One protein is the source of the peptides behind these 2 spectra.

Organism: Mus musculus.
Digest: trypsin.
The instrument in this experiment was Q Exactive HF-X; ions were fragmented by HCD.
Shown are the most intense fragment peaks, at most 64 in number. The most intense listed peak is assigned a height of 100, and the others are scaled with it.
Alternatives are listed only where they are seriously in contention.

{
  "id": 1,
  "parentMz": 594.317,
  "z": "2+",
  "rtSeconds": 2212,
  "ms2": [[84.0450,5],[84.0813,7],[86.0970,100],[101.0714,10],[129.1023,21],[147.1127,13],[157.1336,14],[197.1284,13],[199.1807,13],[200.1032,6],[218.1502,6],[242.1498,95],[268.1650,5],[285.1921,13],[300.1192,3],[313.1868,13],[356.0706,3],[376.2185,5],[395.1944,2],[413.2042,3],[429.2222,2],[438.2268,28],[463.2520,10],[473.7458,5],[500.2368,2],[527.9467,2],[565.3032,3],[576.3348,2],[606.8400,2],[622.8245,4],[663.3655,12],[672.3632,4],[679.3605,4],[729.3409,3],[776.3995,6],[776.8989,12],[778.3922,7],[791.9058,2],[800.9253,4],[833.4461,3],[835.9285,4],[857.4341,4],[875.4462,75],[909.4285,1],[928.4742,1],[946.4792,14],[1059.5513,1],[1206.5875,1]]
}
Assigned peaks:
86.0970	Imm-L/I
242.1498	b3
875.4462	y8
438.2268	y8^2
129.1023	y1-H2O
946.4792	y9
147.1127	y1
313.1868	b4
285.1921	a4
663.3655	y6
101.0714	a2
463.2520	y4
778.3922	y7
84.0813	Imm-K-NH3
376.2185	y3
84.0450	Imm-Q-NH3
473.7458	y9^2
857.4341	y8-H2O
300.1192	int. PDS
413.2042	int. PDSL
429.2222	y8-H2O^2
576.3348	y5
500.2368	int. PDSLS
928.4742	y9-H2O
Likeliest peptide: GALAPDSLSTQK
Confidence in the match: high

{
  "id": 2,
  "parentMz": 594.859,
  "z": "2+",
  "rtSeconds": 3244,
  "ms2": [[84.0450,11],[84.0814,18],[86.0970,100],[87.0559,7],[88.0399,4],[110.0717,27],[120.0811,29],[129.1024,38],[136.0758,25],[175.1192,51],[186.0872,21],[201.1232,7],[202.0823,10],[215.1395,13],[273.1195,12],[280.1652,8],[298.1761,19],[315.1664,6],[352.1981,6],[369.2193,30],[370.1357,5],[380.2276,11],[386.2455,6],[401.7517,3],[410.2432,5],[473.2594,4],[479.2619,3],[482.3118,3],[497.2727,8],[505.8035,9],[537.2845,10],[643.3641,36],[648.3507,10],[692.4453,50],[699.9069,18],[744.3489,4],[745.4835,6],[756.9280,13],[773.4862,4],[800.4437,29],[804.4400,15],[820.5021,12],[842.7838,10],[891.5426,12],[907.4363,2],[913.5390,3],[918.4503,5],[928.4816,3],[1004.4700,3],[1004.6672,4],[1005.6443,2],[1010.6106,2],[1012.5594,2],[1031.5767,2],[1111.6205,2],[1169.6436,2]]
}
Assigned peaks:
86.0970	Imm-L/I
175.1192	y1
692.4453	y6
369.2193	b4
298.1761	b3
820.5021	b8
891.5426	y8
84.0450	Imm-Q-NH3
280.1652	b3-H2O
497.2727	b5
352.1981	y3-NH3
410.2432	int. PLAQ
479.2619	b5-H2O
482.3118	y4
Likeliest peptide: SPLAQPILPPR
Confidence in the match: high

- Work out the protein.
  Proline/serine-rich coiled-coil protein 1 (Psrc1, Q9D0P7).

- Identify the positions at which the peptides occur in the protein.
  SPLAQPILPPR (189-199), GALAPDSLSTQK (269-280).

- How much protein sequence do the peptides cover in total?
  23/329 residues (7%).